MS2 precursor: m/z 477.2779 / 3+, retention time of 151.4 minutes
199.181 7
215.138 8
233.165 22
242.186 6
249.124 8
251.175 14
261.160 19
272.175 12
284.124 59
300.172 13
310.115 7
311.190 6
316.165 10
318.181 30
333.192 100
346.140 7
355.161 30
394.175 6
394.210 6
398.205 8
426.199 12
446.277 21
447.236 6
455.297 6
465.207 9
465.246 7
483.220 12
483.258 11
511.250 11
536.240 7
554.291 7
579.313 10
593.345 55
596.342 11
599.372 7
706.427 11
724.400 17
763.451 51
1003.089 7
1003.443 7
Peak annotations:
333.192 → y2+ +WK
446.277 → y3+ +L
593.345 → y4+ +F
706.427 → y5+ +L
763.451 → y6+ +G
242.186 → b2+ +LK
596.342 → b6+
724.400 → b8+ +AG
316.165 → y2-NH3+
579.313 → b6-NH3+
233.165 → internal LF-CO
261.160 → internal LF
272.175 → internal LW-CO
284.124 → internal PAD
300.172 → internal LW
318.181 → internal GLF
355.161 → internal PADA
426.199 → internal PADAA
483.220 → internal PADAAG
Candidate: LKPADAAGLFLWK
Certainty: 99%
Modified residues: none | Molecular formula: C70H108N16O16 | Calculated mass: 1428.8129 Da | Error: -0.7 ppm | Share of listed intensity explained: 75% | Stretches of unproven order: L1-K2, P3-A6, W12-K13

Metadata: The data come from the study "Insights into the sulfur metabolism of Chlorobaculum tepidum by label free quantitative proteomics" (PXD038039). Sample from Chlorobaculum tepidum TLS. Recorded for this sample: material: whole cell lysate; time: 20 hours post incubation. The peptides come from proteins digested with trypsin. The data were collected using HCD fragmentation.